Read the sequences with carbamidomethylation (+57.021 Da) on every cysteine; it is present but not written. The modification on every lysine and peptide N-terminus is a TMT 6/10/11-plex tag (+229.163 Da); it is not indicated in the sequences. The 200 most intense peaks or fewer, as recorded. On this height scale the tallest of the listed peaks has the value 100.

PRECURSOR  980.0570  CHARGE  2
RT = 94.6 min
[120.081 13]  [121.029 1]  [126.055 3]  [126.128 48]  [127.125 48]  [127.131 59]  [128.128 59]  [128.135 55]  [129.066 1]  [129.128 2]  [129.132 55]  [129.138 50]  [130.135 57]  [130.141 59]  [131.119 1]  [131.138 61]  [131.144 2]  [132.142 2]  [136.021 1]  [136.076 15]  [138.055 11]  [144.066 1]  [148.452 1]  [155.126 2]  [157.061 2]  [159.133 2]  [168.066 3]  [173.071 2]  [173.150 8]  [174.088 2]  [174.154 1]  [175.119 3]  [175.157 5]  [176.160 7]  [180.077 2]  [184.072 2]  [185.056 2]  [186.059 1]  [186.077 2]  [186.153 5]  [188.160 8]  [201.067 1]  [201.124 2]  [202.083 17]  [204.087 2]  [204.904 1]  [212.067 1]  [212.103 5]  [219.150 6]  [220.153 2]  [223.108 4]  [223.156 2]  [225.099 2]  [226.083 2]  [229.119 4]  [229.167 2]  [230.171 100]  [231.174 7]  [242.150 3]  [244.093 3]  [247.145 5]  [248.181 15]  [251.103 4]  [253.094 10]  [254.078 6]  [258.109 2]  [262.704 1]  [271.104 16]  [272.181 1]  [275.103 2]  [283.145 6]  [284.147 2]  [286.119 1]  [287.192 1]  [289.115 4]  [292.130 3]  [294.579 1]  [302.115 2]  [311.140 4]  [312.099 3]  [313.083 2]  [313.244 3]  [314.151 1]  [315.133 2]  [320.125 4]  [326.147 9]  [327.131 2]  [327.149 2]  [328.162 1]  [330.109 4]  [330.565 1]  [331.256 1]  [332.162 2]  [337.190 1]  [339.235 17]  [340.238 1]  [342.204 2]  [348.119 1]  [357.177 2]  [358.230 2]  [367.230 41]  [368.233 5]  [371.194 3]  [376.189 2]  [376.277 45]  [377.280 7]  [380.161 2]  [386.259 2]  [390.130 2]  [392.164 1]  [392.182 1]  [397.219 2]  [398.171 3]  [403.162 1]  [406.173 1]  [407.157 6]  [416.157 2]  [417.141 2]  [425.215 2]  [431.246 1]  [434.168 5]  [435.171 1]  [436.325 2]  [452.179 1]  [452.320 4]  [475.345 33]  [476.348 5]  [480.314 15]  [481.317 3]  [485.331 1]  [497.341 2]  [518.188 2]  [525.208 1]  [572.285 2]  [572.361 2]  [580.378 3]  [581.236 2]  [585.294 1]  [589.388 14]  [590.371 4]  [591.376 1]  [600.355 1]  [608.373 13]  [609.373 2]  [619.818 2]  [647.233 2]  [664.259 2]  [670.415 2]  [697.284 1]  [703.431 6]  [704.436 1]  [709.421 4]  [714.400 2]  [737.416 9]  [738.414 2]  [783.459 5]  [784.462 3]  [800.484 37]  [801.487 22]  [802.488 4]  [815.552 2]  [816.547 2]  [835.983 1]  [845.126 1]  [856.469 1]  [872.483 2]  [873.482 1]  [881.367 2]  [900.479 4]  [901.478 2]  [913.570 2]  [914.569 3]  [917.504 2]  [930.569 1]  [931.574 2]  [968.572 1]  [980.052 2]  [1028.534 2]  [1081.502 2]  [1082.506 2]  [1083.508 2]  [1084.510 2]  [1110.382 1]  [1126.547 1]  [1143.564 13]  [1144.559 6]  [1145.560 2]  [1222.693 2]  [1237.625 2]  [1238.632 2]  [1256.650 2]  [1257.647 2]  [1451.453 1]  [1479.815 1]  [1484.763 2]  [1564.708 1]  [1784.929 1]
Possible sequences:
1) HLQEYQDLLN(deam)VK, 0.75
2) HLQEYQDLLNVK via the M+1 peak, 0.05
3) something unlisted, 0.20
Either deamidation, or the instrument picked a heavier isotope.
Annotation, taking the likeliest candidate: 230.171: cleaved tag, 131.138: reporter, 128.128: reporter, 130.141: reporter, 127.131: reporter, 130.135: reporter, 128.135: reporter, 129.132: reporter, 129.138: reporter, 126.128: reporter, 127.125: reporter, 376.277: y1, 367.230: b1, 475.345: y2, 339.235: a1, 136.076: immonium Y, 480.314: b2, 608.373: b3, 1143.564: b7, 737.416: b4, 231.174: cleaved tag+i, 377.280: y1+i, 1144.559: b7+i, 407.157: internal YQD, 368.233: b1+i, 476.348: y2+i, 900.479: b5, 590.371: y3, 452.320: a2, 709.421: a4, 371.194: internal LQE, 481.317: b2+i, 580.378: a3, 872.483: a5, 619.818: b8-H2O^2, 1484.763: b10, 129.128: reporter, 738.414: b4+i, 901.478: b5+i, 1257.647: b8+i, 1256.650: b8, 131.144: reporter, 931.574: y6, 980.052: p^2, 132.142: reporter+i, 1145.560: b7+2i, 572.285: b7^2, 572.361: y3-H2O, 1028.534: b6, 1222.693: y8, 342.204: internal DLL, 357.177: internal QDL, 609.373: b3+i, 1126.547: b7-NH3, 340.238: a1+i, 873.482: a5+i, 591.376: y3+i

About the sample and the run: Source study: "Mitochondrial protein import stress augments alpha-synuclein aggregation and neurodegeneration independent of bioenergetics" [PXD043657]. Sample species: Mus musculus. Sample details: material: spinal cord, Triton X-100 insoluble fraction; extract: 0.5% Triton X-100 insoluble fraction. Proteolysis was carried out with trypsin. Acquired on Orbitrap Fusion Lumos.